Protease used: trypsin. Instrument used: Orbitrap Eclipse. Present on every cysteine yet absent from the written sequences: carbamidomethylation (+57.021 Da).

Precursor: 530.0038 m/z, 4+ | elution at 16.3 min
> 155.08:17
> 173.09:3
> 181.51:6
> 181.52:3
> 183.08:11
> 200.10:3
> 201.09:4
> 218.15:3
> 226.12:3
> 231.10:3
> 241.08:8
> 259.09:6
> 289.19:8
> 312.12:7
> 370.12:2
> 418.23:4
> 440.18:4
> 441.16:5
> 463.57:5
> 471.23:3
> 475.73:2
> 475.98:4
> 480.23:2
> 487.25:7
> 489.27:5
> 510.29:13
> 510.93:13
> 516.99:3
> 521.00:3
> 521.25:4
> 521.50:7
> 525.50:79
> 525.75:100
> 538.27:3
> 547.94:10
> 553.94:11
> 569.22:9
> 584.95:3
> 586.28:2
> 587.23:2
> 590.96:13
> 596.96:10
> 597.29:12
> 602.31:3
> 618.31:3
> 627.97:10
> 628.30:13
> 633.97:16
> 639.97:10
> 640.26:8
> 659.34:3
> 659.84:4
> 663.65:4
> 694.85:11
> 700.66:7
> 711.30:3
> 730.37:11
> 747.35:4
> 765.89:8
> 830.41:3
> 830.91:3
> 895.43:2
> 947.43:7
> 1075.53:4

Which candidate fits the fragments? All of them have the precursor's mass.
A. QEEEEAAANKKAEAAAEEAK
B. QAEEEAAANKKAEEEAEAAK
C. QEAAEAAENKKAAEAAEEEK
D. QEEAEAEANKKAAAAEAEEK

QAEEEAAANKKAEEEAEAAK, choice B.

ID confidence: 0.99
Fragment assignments:
218.15: y_2
289.19: y_3
418.23: y_4
489.27: y_5
618.31: y_6
747.35: y_7
947.43: y_9
1075.53: y_10
538.27: y_10(2+)
602.31: y_11(2+)
659.34: y_12(2+)
694.85: y_13(2+)
463.57: y_13(3+)
730.37: y_14(2+)
487.25: y_14(3+)
765.89: y_15(2+)
510.93: y_15(3+)
830.41: y_16(2+)
553.94: y_16(3+)
596.96: y_17(3+)
639.97: y_18(3+)
480.23: y_18(4+)
663.65: y_19(3+)
200.10: b_2
587.23: b_5
183.08: b_2-17
312.12: b_3-17
440.18: b_4-18
441.16: b_4-17
569.22: b_5-18
640.26: b_6-18
711.30: b_7-18
525.50: parent-18(4+)
525.75: parent-17(4+)
173.09: int. AE-28
201.09: int. AE
231.10: int. EE-28
241.08: int. EE-18
259.09: int. EE
597.29: y_17(3+)+i
659.84: y_12(2+)+i
830.91: y_16(2+)+i